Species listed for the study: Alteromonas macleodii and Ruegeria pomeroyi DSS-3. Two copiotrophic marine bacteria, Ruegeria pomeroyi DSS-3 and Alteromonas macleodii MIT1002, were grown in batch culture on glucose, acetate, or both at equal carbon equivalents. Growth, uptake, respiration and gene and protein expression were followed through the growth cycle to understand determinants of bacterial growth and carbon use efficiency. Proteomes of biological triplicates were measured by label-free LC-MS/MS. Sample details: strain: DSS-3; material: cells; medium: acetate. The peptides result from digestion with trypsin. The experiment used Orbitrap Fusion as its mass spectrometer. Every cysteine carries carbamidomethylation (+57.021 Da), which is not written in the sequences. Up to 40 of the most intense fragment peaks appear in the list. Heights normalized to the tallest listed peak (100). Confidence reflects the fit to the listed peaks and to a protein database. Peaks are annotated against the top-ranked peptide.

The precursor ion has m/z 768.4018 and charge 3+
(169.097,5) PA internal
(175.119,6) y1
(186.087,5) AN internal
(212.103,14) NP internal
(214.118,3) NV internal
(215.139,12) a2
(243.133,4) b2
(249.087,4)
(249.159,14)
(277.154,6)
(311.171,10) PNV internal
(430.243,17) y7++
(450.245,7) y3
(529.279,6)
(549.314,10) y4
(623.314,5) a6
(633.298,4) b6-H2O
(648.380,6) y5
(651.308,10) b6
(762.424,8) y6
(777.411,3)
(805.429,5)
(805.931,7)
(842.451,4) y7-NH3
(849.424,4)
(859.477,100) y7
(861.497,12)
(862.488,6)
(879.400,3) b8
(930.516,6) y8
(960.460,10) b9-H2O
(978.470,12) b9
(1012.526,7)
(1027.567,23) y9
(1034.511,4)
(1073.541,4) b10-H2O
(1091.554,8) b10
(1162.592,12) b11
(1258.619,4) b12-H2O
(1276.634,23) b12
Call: EIAEAHPMVLANPAPNVVFQR
Match confidence: very high
Monoisotopic mass: 2302.1892 Da
Matched intensity: 81%
Cleavages seen: 14 of 20
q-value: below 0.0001
Species: Ruegeria pomeroyi
Observed mass: 2302.184 Da
Order taken from the database: E1-I2, A3-H6, P7-M8, F19-Q20